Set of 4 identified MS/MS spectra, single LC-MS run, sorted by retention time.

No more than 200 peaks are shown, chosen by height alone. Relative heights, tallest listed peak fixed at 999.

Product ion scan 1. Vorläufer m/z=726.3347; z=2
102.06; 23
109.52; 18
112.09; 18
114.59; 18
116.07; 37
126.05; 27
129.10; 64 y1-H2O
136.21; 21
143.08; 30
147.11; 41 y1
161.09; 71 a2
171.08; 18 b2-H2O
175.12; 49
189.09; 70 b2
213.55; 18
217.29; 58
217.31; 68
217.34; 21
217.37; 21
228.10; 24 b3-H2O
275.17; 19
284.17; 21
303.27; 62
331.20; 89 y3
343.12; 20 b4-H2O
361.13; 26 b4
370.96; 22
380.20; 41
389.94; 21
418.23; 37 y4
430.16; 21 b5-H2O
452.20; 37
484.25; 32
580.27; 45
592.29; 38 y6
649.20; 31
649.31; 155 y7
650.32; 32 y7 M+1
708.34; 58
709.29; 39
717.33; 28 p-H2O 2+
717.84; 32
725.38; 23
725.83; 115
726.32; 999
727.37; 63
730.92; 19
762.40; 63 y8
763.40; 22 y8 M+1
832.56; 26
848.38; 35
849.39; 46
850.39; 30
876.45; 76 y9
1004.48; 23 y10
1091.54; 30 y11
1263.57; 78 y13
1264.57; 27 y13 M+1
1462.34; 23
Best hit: STGDSQNLGSSSPSK
Confidence: 99%
Theoretical neutral mass: 1450.6536 Da; Explained intensity: 32%

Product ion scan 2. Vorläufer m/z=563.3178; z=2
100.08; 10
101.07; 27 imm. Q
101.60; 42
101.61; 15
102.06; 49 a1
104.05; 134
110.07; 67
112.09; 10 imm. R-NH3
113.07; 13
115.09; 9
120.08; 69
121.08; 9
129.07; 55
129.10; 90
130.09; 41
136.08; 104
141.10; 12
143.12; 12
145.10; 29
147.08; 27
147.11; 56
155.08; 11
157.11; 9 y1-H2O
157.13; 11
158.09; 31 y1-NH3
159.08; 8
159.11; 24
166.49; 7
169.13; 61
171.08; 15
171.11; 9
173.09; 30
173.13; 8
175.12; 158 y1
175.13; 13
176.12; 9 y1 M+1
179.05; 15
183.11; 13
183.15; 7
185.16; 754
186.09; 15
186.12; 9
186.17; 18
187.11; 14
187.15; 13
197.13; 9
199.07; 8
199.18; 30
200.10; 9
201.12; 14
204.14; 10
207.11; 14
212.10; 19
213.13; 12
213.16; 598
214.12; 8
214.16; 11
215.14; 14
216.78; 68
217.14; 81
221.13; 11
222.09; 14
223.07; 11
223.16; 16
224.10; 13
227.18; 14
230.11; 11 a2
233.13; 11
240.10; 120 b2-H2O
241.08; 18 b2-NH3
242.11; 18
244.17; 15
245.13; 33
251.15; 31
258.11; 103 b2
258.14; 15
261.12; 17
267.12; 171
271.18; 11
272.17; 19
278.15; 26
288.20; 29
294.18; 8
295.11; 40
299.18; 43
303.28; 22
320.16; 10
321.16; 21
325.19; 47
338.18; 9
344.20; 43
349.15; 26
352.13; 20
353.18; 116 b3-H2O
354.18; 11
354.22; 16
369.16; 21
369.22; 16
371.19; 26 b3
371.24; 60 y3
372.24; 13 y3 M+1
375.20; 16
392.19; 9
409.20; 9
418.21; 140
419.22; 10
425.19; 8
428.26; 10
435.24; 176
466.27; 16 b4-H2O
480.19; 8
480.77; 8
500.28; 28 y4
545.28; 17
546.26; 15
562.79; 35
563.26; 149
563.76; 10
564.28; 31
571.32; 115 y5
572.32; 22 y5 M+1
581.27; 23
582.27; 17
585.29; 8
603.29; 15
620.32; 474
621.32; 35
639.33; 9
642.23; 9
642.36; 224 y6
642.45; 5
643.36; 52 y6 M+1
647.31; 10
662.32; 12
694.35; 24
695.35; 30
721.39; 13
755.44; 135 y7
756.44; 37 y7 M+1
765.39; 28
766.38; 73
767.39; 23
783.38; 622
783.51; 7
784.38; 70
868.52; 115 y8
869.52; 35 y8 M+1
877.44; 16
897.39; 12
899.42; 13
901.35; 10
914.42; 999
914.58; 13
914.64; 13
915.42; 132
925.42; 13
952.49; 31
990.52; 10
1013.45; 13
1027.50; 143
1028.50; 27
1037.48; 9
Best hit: EQLLAAEPVR
Confidence: 98%
Theoretical neutral mass: 1124.6190 Da; Explained intensity: 18%

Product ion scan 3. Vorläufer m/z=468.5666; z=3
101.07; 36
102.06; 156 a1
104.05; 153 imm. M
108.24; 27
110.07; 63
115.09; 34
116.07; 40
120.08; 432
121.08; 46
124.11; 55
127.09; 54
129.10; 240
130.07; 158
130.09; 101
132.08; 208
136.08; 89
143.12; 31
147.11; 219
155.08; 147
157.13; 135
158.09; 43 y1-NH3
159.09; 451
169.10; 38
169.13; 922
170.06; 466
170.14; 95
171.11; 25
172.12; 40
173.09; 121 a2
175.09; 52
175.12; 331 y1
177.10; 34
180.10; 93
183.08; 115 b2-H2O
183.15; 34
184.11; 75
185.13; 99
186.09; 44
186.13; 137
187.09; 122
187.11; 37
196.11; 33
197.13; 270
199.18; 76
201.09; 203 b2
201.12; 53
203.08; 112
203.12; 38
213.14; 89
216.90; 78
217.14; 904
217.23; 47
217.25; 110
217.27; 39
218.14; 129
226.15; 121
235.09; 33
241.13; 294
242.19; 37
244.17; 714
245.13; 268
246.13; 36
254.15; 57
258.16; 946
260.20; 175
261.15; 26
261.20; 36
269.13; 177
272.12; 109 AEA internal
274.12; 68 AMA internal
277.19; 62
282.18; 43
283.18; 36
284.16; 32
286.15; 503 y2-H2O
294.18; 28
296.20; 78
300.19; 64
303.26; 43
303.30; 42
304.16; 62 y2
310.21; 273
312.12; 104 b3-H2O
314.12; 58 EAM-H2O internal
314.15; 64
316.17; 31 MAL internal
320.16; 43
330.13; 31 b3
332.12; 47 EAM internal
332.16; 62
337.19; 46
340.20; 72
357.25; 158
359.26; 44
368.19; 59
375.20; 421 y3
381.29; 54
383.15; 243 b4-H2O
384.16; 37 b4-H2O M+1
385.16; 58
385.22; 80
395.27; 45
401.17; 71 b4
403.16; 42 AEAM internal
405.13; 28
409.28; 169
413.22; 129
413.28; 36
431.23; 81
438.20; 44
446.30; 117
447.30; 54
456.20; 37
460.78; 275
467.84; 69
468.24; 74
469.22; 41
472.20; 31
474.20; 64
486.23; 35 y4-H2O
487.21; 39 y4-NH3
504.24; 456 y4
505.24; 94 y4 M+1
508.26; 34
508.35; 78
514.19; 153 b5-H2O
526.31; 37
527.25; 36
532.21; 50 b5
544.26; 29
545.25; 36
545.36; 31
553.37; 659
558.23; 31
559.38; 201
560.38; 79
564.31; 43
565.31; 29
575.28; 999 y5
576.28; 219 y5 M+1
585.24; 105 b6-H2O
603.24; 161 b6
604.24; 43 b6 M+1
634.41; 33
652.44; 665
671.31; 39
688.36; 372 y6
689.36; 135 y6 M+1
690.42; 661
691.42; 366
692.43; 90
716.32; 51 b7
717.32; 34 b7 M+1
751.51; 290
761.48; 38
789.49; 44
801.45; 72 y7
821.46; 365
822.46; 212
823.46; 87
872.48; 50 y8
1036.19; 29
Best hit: EAEAMALLAEAER
Confidence: 99%
Theoretical neutral mass: 1402.6762 Da; Explained intensity: 26%
Further peaks fit a co-eluting peptide: IMMLSVLK (2+, m/z 467.78): y1 147.11, b2 245.13, y2 260.20, y3 359.26, y4 446.30, y5 559.38, y6 690.42, y7 821.46

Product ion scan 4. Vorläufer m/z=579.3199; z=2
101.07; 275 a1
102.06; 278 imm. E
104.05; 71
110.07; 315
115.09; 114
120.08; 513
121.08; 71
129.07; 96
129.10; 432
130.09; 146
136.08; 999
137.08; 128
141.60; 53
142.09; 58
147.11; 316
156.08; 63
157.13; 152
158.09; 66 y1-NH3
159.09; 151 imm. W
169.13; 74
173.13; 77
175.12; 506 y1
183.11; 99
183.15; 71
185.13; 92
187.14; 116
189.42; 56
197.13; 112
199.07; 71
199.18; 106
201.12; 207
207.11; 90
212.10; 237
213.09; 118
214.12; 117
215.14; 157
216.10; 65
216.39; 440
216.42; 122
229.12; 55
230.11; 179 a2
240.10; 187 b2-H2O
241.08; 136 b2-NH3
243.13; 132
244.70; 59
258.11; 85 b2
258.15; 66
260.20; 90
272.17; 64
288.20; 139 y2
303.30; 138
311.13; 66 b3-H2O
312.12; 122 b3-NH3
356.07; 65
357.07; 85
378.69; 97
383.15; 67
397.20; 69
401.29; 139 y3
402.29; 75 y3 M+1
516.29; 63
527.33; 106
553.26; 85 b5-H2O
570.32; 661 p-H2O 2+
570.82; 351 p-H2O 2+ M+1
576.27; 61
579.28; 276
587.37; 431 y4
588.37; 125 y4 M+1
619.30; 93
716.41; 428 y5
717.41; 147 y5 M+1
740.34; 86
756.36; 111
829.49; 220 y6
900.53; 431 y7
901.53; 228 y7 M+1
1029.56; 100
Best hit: QEALEWLIR
Confidence: 99%
Theoretical neutral mass: 1156.6241 Da; Explained intensity: 41%

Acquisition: The sample was sourced from Homo sapiens. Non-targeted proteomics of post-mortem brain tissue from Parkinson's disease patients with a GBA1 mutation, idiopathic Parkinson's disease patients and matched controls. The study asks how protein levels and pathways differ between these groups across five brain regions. The sample: material: brain tissue; clinical group: idiopathic Parkinson's disease. The proteins underwent trypsin digestion. Measured on Q Exactive HF (HCD).